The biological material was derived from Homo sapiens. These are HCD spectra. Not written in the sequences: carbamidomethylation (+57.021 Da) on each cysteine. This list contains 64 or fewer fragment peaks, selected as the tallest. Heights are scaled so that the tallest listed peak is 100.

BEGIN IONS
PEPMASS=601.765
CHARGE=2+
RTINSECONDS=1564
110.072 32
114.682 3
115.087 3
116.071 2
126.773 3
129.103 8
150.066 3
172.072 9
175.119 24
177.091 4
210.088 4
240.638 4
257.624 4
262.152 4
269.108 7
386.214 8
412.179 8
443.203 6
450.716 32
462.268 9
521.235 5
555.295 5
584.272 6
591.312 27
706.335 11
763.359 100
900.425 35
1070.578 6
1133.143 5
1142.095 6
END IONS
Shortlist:
1) GNMHGDETVSR - 0.99
Mods: none
Elemental formula: C46H75N17O19S
Calculated monoisotopic mass: 1201.5146 Da
Matched intensity: 76%
Bonds covered: 8 of 10
Measured neutral mass: 1201.515 Da
Annotation: [(110.072, "imm(H)"), (172.072, "b2"), (175.119, "y1"), (262.152, "y2"), (269.108, "int MH"), (450.716, "y8++"), (462.268, "y4"), (591.312, "y5"), (706.335, "y6"), (763.359, "y7"), (900.425, "y8")]